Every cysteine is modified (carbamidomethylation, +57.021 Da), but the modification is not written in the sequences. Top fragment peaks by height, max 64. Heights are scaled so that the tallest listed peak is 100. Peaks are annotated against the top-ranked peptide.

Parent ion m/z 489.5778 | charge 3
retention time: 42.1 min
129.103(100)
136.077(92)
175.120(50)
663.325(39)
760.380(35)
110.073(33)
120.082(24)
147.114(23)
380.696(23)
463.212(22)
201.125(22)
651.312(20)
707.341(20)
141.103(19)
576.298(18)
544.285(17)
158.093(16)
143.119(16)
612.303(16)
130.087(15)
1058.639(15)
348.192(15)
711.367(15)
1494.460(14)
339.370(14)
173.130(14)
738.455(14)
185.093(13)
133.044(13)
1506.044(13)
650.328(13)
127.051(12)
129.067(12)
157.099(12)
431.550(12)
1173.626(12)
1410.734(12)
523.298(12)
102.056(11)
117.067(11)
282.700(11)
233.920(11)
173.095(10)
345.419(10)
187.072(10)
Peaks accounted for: [(136.08, "imm(Y)"), (175.12, "y1"), (663.33, "y5"), (760.38, "y6"), (380.70, "y6++"), (463.21, "y3"), (707.34, "b6"), (576.30, "y4"), (544.29, "b5"), (158.09, "y1-NH3"), (133.04, "imm(C(cam))"), (102.06, "imm(E)")]
Proposed peptides:
#1 KTEGQYPSICQR	fairly high
Modified residues: only the fixed ones
Molecular formula: C61H99N19O21S
Precursor error: +9.0 ppm
Intensity explained: 38%
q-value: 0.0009
Protein: Protein mono-ADP-ribosyltransferase PARP4 (Parp4, E9PYK3)
Organism: Mus musculus

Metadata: The biological source of the sample is Mus musculus. Digestion enzyme: trypsin. Measured on Q Exactive.